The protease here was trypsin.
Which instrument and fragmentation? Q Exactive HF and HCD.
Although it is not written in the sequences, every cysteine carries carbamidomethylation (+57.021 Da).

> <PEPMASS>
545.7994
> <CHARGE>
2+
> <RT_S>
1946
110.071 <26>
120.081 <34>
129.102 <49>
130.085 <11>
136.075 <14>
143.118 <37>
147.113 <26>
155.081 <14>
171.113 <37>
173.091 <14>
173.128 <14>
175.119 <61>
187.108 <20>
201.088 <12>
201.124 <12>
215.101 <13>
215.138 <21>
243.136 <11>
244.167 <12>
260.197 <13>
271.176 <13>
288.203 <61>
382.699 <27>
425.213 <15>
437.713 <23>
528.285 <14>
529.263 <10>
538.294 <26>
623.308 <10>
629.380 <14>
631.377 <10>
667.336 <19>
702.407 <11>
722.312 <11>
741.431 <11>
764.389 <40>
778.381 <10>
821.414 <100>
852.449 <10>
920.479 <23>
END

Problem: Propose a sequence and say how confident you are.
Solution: GLVGPELYSR
ID confidence: very high

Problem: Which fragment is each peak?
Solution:
mz,ion
821.414,y7
175.119,y1
764.389,y6
171.113,b2
143.118,a2
382.699,y6++
538.294,y4
920.479,y8
667.336,y5
425.213,y3
155.081,int(GP)
136.075,Y immonium

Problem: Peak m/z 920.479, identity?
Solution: m/z 920.479 is labelled y8, which refers to the last 8 residues (VGPELYSR), charge 1+.

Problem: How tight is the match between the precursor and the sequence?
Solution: The theoretical m/z is 545.7982, which gives an error of +2.2 ppm.

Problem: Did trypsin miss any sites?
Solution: None.

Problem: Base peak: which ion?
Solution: What appears at m/z 821.414 is y7, namely the last 7 residues (GPELYSR), charge 1+.